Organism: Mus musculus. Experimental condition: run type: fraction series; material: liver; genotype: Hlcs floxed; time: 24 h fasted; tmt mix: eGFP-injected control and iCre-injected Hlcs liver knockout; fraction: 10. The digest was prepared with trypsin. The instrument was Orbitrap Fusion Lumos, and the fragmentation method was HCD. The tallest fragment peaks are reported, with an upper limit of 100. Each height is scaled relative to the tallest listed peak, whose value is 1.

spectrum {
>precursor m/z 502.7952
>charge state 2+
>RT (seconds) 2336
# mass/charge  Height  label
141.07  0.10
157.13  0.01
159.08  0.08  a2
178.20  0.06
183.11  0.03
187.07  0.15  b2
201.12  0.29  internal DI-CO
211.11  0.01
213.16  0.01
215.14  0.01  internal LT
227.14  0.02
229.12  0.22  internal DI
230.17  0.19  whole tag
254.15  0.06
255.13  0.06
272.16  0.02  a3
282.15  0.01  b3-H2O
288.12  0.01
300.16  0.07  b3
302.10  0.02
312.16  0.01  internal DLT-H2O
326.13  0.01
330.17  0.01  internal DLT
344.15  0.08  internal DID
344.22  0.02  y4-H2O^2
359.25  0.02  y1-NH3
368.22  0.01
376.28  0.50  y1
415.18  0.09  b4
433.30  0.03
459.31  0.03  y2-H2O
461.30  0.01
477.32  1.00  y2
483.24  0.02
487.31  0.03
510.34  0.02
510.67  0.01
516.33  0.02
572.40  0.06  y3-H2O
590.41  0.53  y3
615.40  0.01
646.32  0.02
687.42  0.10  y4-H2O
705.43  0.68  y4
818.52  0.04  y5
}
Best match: ADIDLTK[+229.1629] (confidence 0.95)
Modifications: a TMT 6/10/11-plex tag on K7; Calculated monoisotopic mass: 1003.5753 Da; Share of listed intensity explained: 88%; Backbone bonds with an ion: 5 of 6; Observed mass: 1003.576 Da